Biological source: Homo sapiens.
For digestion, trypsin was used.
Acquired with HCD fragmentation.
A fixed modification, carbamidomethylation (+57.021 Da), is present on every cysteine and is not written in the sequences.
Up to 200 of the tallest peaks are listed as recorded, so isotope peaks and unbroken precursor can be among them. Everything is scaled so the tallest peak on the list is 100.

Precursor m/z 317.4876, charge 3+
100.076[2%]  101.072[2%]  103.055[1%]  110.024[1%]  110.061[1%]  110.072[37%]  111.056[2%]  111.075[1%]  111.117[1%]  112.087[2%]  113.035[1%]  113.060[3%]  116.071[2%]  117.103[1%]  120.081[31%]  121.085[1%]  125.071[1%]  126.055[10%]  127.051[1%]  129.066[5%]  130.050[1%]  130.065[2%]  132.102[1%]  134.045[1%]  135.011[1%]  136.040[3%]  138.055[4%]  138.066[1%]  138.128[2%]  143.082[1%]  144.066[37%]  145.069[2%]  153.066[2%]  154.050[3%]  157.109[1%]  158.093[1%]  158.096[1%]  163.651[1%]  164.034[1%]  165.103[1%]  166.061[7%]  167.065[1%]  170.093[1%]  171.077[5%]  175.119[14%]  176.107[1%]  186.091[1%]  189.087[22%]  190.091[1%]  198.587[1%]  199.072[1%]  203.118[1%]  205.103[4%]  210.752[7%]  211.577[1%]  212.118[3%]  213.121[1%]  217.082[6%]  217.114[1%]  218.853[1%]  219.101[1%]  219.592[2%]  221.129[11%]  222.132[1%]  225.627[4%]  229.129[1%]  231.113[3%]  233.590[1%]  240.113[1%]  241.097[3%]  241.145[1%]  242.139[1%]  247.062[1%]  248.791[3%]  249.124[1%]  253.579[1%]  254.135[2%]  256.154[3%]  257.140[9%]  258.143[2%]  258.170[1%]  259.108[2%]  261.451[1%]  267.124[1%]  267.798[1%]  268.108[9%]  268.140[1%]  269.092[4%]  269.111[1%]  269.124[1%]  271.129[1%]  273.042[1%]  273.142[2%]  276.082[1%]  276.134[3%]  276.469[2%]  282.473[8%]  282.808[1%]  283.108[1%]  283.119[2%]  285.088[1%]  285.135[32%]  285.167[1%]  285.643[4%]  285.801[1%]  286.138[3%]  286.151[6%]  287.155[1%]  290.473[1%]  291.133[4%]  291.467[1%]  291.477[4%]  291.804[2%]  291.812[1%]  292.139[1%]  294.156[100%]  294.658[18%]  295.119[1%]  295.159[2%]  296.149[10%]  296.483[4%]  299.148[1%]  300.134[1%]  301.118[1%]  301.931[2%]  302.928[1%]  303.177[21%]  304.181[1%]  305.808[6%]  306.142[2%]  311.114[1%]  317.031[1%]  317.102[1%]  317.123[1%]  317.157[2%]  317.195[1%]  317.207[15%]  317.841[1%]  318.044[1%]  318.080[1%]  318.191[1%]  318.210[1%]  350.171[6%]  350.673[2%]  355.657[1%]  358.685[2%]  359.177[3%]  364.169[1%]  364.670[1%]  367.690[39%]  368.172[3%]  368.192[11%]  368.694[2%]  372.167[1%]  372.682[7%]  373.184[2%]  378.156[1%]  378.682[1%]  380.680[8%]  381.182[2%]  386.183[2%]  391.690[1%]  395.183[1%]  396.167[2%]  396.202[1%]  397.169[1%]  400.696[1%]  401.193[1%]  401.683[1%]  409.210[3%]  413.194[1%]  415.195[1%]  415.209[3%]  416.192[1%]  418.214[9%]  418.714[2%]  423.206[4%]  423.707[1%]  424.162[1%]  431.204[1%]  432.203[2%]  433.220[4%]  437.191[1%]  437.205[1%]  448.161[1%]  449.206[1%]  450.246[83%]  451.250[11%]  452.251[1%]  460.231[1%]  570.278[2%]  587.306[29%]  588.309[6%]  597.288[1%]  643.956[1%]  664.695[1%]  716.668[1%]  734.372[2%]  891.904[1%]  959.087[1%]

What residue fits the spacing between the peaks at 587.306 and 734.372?
They sit 147.066 apart, and that matches phenylalanine (F) (residue mass 147.068).

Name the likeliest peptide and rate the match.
{"DTFHFQR": 0.99}

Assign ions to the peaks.
175.119 y1, 303.177 y2, 450.246 y3, 225.627 y3^2, 587.306 y4, 294.156 y4^2, 734.372 y5, 367.690 y5^2, 418.214 y6^2, 217.082 b2, 157.109 y1-H2O, 158.093 y1-NH3, 285.167 y2-H2O, 286.151 y2-NH3, 433.220 y3-NH3, 217.114 y3-NH3^2, 570.278 y4-NH3, 285.643 y4-NH3^2, 359.177 y5-NH3^2, 409.210 y6-H2O^2, 199.072 b2-H2O, 189.087 a2, 221.129 int. TF-CO, 231.113 int. TF-H2O, 249.124 int. TF, 257.140 int. FH-CO, 276.134 int. FQ, 285.135 int. FH, 368.172 int. TFH-H2O, 386.183 int. TFH, 413.194 int. HFQ, 432.203 int. FHF, 101.072 immonium Q, 110.072 immonium H, 112.087 immonium R-NH3, 120.081 immonium F, 111.075 immonium H M+1, 121.085 immonium F M+1, 190.091 a2 M+1, 222.132 int. TF-CO M+1, 258.143 int. FH-CO M+1, 287.155 y2-NH3 M+1, 294.658 y4^2 M+1, 295.159 y4^2 M+2, 304.181 y2 M+1, 368.192 y5^2 M+1, 368.694 y5^2 M+2, 418.714 y6^2 M+1, 451.250 y3 M+1, 452.251 y3 M+2, 588.309 y4 M+1

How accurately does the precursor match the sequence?
The theoretical m/z is 317.4875, which gives an error of +0.4 ppm.

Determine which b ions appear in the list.
b2.

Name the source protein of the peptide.
Zinc finger protein 284 (ZNF284, Q2VY69), residues 55 to 61.